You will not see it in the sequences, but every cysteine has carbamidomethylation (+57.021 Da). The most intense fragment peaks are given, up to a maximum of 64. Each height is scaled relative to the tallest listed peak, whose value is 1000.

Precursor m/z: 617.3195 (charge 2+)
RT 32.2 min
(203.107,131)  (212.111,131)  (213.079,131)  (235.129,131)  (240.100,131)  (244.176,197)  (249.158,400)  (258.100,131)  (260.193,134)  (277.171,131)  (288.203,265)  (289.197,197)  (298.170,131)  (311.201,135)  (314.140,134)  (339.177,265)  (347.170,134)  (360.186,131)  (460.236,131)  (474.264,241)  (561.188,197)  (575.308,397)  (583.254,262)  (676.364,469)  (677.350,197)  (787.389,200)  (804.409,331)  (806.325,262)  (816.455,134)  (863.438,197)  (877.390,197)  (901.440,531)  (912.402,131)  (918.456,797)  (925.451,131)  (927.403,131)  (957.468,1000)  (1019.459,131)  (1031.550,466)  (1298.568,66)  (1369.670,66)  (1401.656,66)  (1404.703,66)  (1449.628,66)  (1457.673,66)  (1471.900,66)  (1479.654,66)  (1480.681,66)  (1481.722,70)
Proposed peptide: TTLNQTTGELR
Assignment confidence: 0.90
Modified residues: none
Formula: C50H88N16O20
Calculated monoisotopic mass: 1232.6361 Da
Share of listed intensity explained: 37%
Bonds covered: 7 of 10
Peak labels: 203.107 b2, 288.203 y2, 474.264 y4, 575.308 y5, 676.364 y6, 787.389 y7-NH3, 804.409 y7, 901.440 y8-NH3, 918.456 y8, 1031.550 y9

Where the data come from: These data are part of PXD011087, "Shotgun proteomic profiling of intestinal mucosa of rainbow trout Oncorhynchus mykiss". The sample was taken from Oncorhynchus mykiss. The sample: material: posterior intestinal mucosa; treatment: Yersinia ruckeri biotype 2 (A7959-11) bath exposure; time: 3 days post exposure; extract: FASP tryptic digest. Peptides were generated by digestion with trypsin. Recorded on TripleTOF 5600.